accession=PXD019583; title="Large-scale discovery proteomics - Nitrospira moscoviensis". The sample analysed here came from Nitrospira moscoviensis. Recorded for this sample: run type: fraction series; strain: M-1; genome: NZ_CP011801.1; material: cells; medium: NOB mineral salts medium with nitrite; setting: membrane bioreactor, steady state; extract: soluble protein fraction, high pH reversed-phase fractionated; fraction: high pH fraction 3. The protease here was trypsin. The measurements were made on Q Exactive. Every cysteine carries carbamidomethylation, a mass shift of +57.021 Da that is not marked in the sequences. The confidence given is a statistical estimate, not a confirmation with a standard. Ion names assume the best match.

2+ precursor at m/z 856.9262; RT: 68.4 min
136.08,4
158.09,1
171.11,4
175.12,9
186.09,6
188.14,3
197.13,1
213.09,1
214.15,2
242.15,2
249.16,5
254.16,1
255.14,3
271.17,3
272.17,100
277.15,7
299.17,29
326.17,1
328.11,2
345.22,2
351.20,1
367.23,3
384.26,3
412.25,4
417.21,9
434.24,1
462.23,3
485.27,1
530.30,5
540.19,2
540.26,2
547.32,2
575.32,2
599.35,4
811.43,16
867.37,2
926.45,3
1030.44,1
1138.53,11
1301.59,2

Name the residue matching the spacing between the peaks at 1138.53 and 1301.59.
The spacing of 163.06 matches tyrosine (Y), whose residue mass is 163.06.

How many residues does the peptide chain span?
Residues: 15.

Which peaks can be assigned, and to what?
* 136.08 = immonium Y
* 158.09 = y1-NH3+
* 171.11 = b2+
* 175.12 = y1+
* 186.09 = int(GQ)
* 213.09 = int(PD)
* 214.15 = int(QL-CO)
* 242.15 = int(QL)
* 249.16 = int(LY-CO)
* 254.16 = y2-H2O+
* 255.14 = y2-NH3+
* 271.17 = a3+
* 272.17 = y2+
* 277.15 = int(LY)
* 299.17 = b3+
* 326.17 = int(PDI)
* 328.11 = int(PDD)
* 384.26 = a4+
* 412.25 = b4+
* 462.23 = int(GQLY)
* 540.19 = int(PDDPD)
* 547.32 = a5+
* 575.32 = b5+
* 599.35 = y5+
* 811.43 = y7+
* 926.45 = y8+
* 1138.53 = y10+
* 1301.59 = y11+

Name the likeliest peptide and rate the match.
LGQLYPDDPDIVDPR
Posterior probability: 0.99
Competing matches: none close